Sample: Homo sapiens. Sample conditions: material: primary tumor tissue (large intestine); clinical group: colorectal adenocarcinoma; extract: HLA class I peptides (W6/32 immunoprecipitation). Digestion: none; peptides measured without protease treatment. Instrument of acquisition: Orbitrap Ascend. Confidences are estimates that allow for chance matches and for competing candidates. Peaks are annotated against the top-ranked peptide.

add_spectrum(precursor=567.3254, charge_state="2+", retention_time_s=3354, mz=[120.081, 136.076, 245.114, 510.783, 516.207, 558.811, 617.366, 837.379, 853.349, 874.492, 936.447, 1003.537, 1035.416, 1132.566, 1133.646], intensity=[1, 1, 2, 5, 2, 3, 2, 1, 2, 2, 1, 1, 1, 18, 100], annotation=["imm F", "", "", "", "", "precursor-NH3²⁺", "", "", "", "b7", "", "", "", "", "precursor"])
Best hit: REIAFTRQL
Confidence in the match: 0.60
Observed mass: 1132.636 Da